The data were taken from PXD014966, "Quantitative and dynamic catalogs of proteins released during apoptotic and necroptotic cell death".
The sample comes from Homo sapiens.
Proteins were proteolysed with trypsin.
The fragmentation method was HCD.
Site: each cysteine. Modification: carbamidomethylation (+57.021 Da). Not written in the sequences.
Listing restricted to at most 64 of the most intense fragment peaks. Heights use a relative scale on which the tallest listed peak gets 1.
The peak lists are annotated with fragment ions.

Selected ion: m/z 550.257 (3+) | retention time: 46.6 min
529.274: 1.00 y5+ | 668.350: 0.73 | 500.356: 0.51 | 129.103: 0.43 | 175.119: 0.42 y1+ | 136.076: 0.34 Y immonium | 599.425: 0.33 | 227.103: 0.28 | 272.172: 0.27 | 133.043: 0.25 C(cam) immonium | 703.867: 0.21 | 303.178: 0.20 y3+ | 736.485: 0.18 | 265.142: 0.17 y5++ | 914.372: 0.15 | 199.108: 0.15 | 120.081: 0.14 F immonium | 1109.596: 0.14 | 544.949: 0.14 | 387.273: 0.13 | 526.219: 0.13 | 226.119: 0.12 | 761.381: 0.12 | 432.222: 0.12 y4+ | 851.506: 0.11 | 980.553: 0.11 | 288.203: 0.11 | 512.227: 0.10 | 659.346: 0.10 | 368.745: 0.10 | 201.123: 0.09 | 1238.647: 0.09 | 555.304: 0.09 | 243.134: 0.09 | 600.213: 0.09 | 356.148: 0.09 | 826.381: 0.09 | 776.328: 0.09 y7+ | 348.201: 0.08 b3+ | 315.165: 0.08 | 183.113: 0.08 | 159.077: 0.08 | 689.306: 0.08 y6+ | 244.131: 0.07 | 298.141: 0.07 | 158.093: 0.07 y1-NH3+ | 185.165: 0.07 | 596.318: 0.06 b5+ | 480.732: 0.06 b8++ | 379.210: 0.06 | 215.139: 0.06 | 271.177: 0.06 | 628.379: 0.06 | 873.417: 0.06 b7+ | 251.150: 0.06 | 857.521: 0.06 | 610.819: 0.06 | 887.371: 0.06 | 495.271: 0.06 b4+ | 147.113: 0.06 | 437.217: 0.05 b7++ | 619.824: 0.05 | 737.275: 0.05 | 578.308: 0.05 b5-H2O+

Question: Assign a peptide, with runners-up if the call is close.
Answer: PLHFTYNSCPEGAR, 0.99

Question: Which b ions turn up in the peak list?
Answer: b3, b4, b5, b7 and b8.

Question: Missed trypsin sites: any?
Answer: None were missed.